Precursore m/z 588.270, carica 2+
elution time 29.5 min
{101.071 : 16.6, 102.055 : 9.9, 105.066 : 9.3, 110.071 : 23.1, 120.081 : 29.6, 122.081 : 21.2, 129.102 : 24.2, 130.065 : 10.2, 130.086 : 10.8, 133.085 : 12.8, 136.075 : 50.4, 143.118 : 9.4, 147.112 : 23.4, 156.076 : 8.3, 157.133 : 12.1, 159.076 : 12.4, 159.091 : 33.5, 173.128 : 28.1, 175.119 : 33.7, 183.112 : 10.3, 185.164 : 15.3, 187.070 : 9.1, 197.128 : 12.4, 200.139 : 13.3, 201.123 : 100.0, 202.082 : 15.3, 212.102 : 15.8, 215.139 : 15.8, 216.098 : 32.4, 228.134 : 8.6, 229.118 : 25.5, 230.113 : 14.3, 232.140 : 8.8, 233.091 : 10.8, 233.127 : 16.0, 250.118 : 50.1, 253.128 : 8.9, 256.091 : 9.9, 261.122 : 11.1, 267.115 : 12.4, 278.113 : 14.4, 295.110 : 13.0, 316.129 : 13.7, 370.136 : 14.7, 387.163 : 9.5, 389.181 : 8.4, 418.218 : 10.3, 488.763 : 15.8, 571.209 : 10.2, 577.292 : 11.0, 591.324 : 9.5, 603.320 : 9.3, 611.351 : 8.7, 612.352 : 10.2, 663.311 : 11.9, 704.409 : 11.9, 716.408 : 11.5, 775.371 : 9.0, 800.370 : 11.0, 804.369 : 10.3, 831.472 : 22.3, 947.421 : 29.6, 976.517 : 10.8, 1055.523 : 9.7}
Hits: {"DLGDEEVWGR": "very high"}
Chemical formula: C50H74N14O19
Theoretical neutral mass: 1174.5255 Da
Bond coverage: 5 of 9
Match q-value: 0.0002
Precursor neutral mass: 1174.525 Da
Order not fixed by the main ion series: D1-L2, G3-D4, E5-V7
Assignments:
{101.071 : 16.6 (none), 102.055 : 9.9 (imm. E), 105.066 : 9.3 (none), 110.071 : 23.1 (none), 120.081 : 29.6 (none), 122.081 : 21.2 (none), 129.102 : 24.2 (none), 130.065 : 10.2 (none), 130.086 : 10.8 (none), 133.085 : 12.8 (none), 136.075 : 50.4 (none), 143.118 : 9.4 (none), 147.112 : 23.4 (none), 156.076 : 8.3 (none), 157.133 : 12.1 (none), 159.076 : 12.4 (none), 159.091 : 33.5 (imm. W), 173.128 : 28.1 (none), 175.119 : 33.7 (y1), 183.112 : 10.3 (none), 185.164 : 15.3 (none), 187.070 : 9.1 (none), 197.128 : 12.4 (none), 200.139 : 13.3 (none), 201.123 : 100.0 (a2), 202.082 : 15.3 (none), 212.102 : 15.8 (none), 215.139 : 15.8 (none), 216.098 : 32.4 (none), 228.134 : 8.6 (none), 229.118 : 25.5 (b2), 230.113 : 14.3 (none), 232.140 : 8.8 (y2), 233.091 : 10.8 (none), 233.127 : 16.0 (none), 250.118 : 50.1 (none), 253.128 : 8.9 (none), 256.091 : 9.9 (none), 261.122 : 11.1 (none), 267.115 : 12.4 (none), 278.113 : 14.4 (none), 295.110 : 13.0 (none), 316.129 : 13.7 (none), 370.136 : 14.7 (none), 387.163 : 9.5 (none), 389.181 : 8.4 (none), 418.218 : 10.3 (y3), 488.763 : 15.8 (none), 571.209 : 10.2 (none), 577.292 : 11.0 (none), 591.324 : 9.5 (none), 603.320 : 9.3 (none), 611.351 : 8.7 (none), 612.352 : 10.2 (none), 663.311 : 11.9 (none), 704.409 : 11.9 (none), 716.408 : 11.5 (none), 775.371 : 9.0 (y6), 800.370 : 11.0 (none), 804.369 : 10.3 (none), 831.472 : 22.3 (none), 947.421 : 29.6 (y8), 976.517 : 10.8 (none), 1055.523 : 9.7 (none)}

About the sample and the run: Source organism: Arabidopsis thaliana. Sample details: material: anthers; time: flower stage 12-15; genotype: QQS overexpression (35S:QQS-Flag); extract: anti-FLAG immunoprecipitation. Peptides were produced with trypsin as the protease. Instrument: LTQ; fragmentation: HCD.